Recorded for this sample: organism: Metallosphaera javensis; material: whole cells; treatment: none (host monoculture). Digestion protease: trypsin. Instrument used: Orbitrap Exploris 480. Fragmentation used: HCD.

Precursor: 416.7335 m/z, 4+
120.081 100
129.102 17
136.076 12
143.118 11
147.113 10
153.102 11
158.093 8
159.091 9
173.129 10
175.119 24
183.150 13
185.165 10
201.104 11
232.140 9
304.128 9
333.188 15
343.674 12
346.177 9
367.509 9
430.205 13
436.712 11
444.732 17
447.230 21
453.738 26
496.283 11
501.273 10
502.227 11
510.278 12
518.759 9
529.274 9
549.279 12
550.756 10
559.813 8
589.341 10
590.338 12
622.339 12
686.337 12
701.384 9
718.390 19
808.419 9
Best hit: PLKDEVHSIVVNTGR
Estimated probability: 0.99
Runners-up: none
PTMs: none | Elemental formula: C72H122N22O23 | Theoretical neutral mass: 1662.9053 Da | Precursor error: -0.3 ppm | Share of listed intensity explained: 36% | Measured neutral mass: 1662.905 Da
Assigned peaks:
* 158.093 = y1-NH3
* 175.119 = y1
* 183.150 = a2
* 232.140 = y2
* 333.188 = y3
* 430.205 = y4-NH3
* 444.732 = b8-H2O++
* 447.230 = y4
* 453.738 = b8++
* 501.273 = b9-H2O++
* 510.278 = b9++
* 529.274 = y5-NH3
* 559.813 = b10++
* 718.390 = y13-H2O++